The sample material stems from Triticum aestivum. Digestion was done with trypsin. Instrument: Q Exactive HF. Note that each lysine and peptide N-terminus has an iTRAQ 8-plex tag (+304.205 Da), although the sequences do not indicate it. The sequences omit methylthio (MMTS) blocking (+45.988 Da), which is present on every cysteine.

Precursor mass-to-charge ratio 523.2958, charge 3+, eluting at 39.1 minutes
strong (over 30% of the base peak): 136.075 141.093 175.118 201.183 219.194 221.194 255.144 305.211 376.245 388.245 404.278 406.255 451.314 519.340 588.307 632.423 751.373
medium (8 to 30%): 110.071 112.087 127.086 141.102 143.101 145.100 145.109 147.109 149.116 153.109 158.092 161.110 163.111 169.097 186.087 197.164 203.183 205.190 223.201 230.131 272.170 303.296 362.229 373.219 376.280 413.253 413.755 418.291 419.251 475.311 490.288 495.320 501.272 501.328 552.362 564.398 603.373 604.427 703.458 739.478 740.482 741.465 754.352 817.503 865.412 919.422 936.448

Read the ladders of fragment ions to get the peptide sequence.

In neutral form, the 3+ precursor at m/z 523.2958 has a mass of 1566.866 Da.

y ladder from the C-terminus, baseline water + proton = 19.018:
y1 175.118: +156.100 = R
y2 272.170: +97.052 = P
y3 373.219: +101.049 = T
y4 501.272: +128.053 = Q
y5 588.307: +87.035 = S
y6 751.373: +163.066 = Y
y7 865.412: +114.039 = N
y8 936.448: +71.036 = A
Remaining mass between the last y ion and MH+: 631.42 = a gap, not read here

The b ladder begins at 1.007 (a proton) and is read from the N-terminus:
b1 406.255: +405.248 = T with the terminal +304.21
b2 519.340: +113.085 = L/I
b3 632.423: +113.083 = L/I
b4 703.458: +71.035 = A
b5 817.503: +114.045 = N

TLLANYSQTPR, calculated mass 1566.867 Da, is the peptide that was matched. Telling L from I takes more than these masses.

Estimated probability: 0.99
Assignments:
| m/z | ion |
|---|---|
| 112.09 | Imm-R-NH3 |
| 136.08 | Imm-Y |
| 158.09 | y1-NH3 |
| 175.12 | y1 |
| 186.09 | int. AN |
| 255.14 | y2-NH3 |
| 272.17 | y2 |
| 305.21 | tag ion |
| 373.22 | y3 |
| 406.26 | b1 |
| 501.27 | y4 |
| 501.33 | b2-H2O |
| 519.34 | b2 |
| 588.31 | y5 |
| 604.43 | a3 |
| 632.42 | b3 |
| 703.46 | b4 |
| 751.37 | y6 |
| 817.50 | b5 |
| 865.41 | y7 |
| 919.42 | y8-NH3 |
| 936.45 | y8 |